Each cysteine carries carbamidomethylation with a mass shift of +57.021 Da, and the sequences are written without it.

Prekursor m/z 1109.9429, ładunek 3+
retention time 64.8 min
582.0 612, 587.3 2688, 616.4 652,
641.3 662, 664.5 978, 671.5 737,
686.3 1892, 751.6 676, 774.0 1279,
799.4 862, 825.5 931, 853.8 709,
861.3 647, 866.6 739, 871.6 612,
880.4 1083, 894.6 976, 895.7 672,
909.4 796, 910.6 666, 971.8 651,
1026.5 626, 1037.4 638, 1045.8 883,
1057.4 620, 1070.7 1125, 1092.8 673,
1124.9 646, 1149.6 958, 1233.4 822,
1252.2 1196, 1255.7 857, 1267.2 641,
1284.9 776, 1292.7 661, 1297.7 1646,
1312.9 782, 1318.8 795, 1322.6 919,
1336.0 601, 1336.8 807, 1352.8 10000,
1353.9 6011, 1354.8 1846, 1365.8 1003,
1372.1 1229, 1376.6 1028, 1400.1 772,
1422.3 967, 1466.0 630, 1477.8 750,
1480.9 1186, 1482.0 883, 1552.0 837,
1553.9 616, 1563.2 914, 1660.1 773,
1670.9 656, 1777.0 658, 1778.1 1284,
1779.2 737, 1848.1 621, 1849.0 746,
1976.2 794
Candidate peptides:
1. FSYSPDKPLITDLSLVAKPGQTVAIVGPTGAGK | 90%
Elemental formula: C152H247N37O46 | Matched intensity: 57% | Cleavages seen: 14 of 32
Ions assigned: y7 (587.3), y8 (686.3), y9 (799.4), y12 (1070.7), y14 (1255.7), y15 (1352.8), y16 (1480.9), y17 (1552.0), y26 2+ (1252.2), y29 2+ (1422.3), y30 2+ (1466.0), b7 (825.5), b13 (1477.8), b16 (1777.0), b17 (1848.1), b18 (1976.2), b19 2+ (1037.4), b27 2+ (1400.1), b31 2+ (1563.2), b25-H2O 2+ (1312.9), b31-H2O 2+ (1553.9), a8 (894.6), a12 (1336.8), b16-H2O 2+ or b16-NH3 2+ (880.4), y15 iso1 (1353.9), y16 iso1 (1482.0), b17 iso1 (1849.0)

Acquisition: The sample derives from Cutibacterium granulosum DSM 20700. The sample was digested using trypsin. Instrument = Orbitrap Fusion Lumos; fragmentation = CID. Expect fragment mass errors of up to 0.5 m/z.